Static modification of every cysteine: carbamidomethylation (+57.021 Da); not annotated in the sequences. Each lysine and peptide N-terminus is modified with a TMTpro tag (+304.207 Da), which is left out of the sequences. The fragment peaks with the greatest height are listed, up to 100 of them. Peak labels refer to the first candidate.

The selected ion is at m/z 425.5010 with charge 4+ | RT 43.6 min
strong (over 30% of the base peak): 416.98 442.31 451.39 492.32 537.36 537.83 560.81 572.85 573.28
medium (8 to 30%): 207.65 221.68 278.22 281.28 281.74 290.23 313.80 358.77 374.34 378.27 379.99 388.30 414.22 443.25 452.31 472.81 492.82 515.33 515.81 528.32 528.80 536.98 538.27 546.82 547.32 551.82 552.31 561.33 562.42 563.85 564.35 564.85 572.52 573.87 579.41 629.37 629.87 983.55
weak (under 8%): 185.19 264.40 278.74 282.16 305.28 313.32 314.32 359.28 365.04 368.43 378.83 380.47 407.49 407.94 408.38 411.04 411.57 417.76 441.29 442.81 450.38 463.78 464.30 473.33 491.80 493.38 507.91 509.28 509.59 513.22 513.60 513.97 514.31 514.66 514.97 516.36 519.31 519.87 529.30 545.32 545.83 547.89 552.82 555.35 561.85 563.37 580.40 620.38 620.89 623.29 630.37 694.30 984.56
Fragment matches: 451.39 (y(1)+ +K), 579.41 (y(2)+ +Q), 290.23 (y(2)++), 472.81 (y(5)++ +LN[+0.9840]H), 537.36 (y(6)++ +E), 572.85 (y(7)++ +A), 629.37 (y(8)++ +L), 442.31 (b(1)+ +H), 221.68 (b(1)++), 555.35 (b(2)+ +L), 313.80 (b(3)++ +A), 378.27 (b(4)++ +E), 983.55 (b(6)+ +LN[+0.9840]), 492.32 (b(6)++), 560.81 (b(7)++ +H), 551.82 (b(7)-H2O++), 278.22 (b(2)++ or y(4)+++), 358.77 (y(6)+++ or y(3)++), 414.22 (a(1)+ or y(8)-H2O+++), 452.31 (y(1)+ isotope), 580.40 (y(2)+ isotope), 984.56 (b(6)+ isotope)
Best hit: HLAELN[+0.9840]HQK (0.98)
Calculated monoisotopic mass: 1697.9710 Da
Precursor error: +2.3 ppm
Intensity explained: 43%
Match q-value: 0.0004
Observed mass: 1697.975 Da
Order not shown by the fragments: L5-N6

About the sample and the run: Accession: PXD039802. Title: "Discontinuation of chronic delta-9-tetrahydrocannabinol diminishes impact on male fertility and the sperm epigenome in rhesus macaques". The origin of the sample is Macaca mulatta. Sample details: run type: fraction series; material: seminal fluid; mixed conditions: pre-THC, moderate THC, heavy THC and post-discontinuation samples plus pooled reference. Protease: trypsin. Instrument for these spectra: Orbitrap Fusion. Fragment tolerance: 0.5 m/z.